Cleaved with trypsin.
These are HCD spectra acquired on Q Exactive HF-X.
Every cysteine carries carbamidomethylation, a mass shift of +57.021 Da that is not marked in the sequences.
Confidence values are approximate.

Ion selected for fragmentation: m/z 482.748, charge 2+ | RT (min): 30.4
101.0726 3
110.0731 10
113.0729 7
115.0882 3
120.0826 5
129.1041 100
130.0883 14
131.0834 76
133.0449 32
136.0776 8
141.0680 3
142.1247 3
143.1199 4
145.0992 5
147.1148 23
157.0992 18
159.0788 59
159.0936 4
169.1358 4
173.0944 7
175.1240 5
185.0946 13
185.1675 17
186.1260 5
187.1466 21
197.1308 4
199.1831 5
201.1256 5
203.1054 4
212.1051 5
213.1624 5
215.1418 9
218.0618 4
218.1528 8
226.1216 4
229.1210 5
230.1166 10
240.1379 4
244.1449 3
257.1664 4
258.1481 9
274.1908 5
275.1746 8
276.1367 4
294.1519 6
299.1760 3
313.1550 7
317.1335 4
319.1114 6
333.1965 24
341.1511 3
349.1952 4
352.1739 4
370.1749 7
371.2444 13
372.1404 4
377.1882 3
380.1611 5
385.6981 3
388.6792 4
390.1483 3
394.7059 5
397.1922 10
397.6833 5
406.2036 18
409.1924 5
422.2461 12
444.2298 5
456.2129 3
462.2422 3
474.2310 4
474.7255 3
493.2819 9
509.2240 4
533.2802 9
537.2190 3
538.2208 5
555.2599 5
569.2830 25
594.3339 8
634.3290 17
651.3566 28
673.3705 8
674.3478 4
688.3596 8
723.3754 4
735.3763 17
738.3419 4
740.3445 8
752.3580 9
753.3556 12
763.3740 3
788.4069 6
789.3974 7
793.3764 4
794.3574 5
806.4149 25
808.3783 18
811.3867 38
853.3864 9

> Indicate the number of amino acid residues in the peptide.
9 residues long.

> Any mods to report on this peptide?
No reportable modification.

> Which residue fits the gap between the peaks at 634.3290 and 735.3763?
Difference 101.0473, in line with threonine (T) (residue mass 101.0477).

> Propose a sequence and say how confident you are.
SAATTAEWK [near certain]

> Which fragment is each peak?
y1-H2O+ at 129.1041, y1-NH3+ at 130.0883, a2+ at 131.0834, b2-H2O+ at 141.0680, y1+ at 147.1148, b2+ at 159.0788, immonium W at 159.0936, b3-H2O+ at 212.1051, b3+ at 230.1166, b4-H2O+ at 313.1550, y2+ at 333.1965, y7-H2O++ at 394.7059, y3-H2O+ at 444.2298, y3+ at 462.2422, precursor-NH3++ at 474.2310, y4+ at 533.2802, y5+ at 634.3290, y6+ at 735.3763, y7-H2O+ at 788.4069, y7+ at 806.4149

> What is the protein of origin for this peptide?
Elongation factor G (fusA, A0A2R7ZU98, Carnobacterium divergens), residues 66 to 74 (shared; other genes: 1).

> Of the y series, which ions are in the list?
y1, y2, y3, y4, y5, y6 and y7.

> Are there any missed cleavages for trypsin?
No.